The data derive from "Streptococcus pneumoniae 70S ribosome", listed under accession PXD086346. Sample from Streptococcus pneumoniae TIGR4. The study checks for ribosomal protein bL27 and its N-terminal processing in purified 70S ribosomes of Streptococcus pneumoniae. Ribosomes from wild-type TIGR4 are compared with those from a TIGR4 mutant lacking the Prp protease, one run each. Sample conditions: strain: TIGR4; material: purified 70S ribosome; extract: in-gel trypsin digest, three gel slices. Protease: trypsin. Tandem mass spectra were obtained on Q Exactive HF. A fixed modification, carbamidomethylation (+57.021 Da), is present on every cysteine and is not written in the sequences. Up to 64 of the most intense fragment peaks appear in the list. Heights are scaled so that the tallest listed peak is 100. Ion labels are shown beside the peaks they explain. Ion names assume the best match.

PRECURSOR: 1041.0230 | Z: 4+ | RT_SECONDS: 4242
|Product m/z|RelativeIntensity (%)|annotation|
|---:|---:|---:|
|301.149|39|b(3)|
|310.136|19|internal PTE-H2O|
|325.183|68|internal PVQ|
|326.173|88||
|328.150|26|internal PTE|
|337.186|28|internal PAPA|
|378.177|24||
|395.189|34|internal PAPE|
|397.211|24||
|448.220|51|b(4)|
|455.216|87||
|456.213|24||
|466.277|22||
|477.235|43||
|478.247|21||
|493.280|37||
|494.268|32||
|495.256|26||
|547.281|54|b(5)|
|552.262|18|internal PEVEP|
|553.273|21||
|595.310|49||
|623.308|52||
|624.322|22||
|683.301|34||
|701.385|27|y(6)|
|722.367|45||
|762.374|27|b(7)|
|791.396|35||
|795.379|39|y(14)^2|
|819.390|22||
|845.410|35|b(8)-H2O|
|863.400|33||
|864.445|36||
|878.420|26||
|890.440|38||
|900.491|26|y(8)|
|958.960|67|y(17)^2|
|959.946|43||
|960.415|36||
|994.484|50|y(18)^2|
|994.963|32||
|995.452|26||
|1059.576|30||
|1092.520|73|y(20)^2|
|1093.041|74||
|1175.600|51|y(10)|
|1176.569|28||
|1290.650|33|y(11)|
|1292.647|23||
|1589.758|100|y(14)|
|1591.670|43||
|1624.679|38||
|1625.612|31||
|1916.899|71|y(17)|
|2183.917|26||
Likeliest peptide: TAQFVQSTPVQPAPAPEVEPVAPTEPMADFQQASQNKPK (0.90)
Modifications: none
Monoisotopic mass: 4160.0525 Da
Intensity explained: 42%
Backbone bonds with an ion: 12 of 38
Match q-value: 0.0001
Organism: Streptococcus pneumoniae
Neutral mass: 4160.063 Da
Residues whose order the peaks leave open: T1-Q3, Q6-S7, T8-E19, P20-V21, P23-E25, P26-A28, F30-Q31, Q32-A33, S34-K39